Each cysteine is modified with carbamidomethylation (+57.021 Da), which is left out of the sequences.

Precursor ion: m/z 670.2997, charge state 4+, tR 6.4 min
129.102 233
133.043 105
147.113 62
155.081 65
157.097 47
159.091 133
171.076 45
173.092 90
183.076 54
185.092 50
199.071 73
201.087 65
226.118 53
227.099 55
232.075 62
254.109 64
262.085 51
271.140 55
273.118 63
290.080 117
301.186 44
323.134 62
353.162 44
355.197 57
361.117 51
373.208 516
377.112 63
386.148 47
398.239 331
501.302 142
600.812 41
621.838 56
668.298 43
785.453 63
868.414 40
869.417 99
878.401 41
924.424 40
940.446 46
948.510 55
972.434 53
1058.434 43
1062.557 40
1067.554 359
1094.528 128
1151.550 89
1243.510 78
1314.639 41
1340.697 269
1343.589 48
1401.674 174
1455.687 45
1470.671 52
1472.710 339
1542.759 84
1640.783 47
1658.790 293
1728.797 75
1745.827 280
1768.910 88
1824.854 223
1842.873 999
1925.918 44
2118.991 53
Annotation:
- y16, 1842.873
- y3, 373.208
- y13, 1472.710
- y14, 1658.790
- y15, 1745.827
- y1-H2O, 129.102
- y16-H2O, 1824.854
- y12, 1401.674
- y4, 501.302
- immonium W, 159.091
- internal CE, 290.080
- immonium C(cam), 133.043
- a2, 173.092
- y15-NH3, 1728.797
- b2, 201.087
- y7, 785.453
- internal CES, 377.112
- y1, 147.113
- internal AC, 232.075
- y3-H2O, 355.197
- y8, 948.510
- b2-H2O, 183.076
- internal CE-CO, 262.085
- internal ACE, 361.117
- internal PS, 185.092
- internal PS-CO, 157.097
- y14-H2O, 1640.783
- y13-NH3, 1455.687
- y17-H2O, 1925.918
- y11, 1314.639
- y9, 1062.557
Matches: {"EAACESSTPSWASDHNYNAVKPEK": "99%"}
Cleavages seen: 13 of 23
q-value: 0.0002
Measured neutral mass: 2677.170 Da

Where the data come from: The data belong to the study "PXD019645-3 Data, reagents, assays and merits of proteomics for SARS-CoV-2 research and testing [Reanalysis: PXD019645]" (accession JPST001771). The sample: material: cells. Digestion was done with trypsin. Instrument of acquisition: Orbitrap Fusion Lumos.